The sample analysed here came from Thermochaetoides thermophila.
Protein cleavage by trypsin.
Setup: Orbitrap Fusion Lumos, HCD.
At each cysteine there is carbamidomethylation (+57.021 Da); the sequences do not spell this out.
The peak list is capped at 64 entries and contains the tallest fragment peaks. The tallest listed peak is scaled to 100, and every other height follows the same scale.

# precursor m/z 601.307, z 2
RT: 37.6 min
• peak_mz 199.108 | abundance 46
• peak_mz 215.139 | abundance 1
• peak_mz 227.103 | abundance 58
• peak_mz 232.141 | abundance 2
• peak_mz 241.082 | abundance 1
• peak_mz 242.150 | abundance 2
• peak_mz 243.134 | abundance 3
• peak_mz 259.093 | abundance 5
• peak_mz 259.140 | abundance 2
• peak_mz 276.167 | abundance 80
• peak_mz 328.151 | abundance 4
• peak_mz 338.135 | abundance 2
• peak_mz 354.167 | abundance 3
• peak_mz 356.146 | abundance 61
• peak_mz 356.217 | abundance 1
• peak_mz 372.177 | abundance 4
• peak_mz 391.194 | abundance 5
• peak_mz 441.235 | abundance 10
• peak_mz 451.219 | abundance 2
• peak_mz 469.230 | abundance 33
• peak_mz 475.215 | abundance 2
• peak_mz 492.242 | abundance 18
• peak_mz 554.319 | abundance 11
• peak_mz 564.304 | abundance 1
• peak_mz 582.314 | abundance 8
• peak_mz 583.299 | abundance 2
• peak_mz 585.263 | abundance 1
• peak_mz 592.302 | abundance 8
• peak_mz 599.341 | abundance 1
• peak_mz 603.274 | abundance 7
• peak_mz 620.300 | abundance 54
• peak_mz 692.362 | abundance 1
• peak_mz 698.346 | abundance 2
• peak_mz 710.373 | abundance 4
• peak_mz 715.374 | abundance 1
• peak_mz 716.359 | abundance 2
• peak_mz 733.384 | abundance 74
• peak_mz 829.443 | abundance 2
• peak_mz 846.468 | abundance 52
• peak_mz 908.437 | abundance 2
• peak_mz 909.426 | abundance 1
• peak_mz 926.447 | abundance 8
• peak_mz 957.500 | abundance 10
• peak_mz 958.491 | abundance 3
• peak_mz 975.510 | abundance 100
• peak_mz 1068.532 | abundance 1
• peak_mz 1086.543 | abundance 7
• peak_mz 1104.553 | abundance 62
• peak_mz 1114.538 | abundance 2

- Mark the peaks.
  y2 +TR 276.167
y3 +D 391.194
y4 +T 492.242
y5 +Q 620.300
y6 +L 733.384
y7 +L 846.468
y8 +E 975.510
y9 +E 1104.553
b2 +PE 227.103
b3 +E 356.146
b4 +L 469.230
b5 +L 582.314
b6 +Q 710.373
b8 +TD 926.447
y2-NH3 259.140
y4-NH3 475.215
y5-NH3 603.274
y6-H2O 715.374
y6-NH3 716.359
y7-NH3 829.443
y8-H2O 957.500
y8-NH3 958.491
y9-H2O 1086.543
b3-H2O 338.135
b4-H2O 451.219
b5-H2O 564.304
b6-H2O 692.362
b8-H2O 908.437
b8-NH3 909.426
a2 199.108
a3 328.151
a4 441.235
a5 554.319
prec-H2O++ 592.302
internal-EL-CO 215.139
internal-EE-H2O 241.082
internal-LQ 242.150
internal-EL 243.134
internal-EE 259.093
internal-EEL-H2O 354.167
internal-ELL 356.217
internal-EEL 372.177

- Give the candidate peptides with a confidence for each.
  PEELLQTDTR
Assignment confidence: high, 99%

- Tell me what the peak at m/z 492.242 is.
  The peak at m/z 492.242 comes from y4, that is, the last 4 residues (TDTR), charge 1+.

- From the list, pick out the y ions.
  y2, y3, y4, y5, y6, y7, y8 and y9.

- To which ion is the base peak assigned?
  mz=975.510; ion=y8; description=the last 8 residues (ELLQTDTR), charge 1+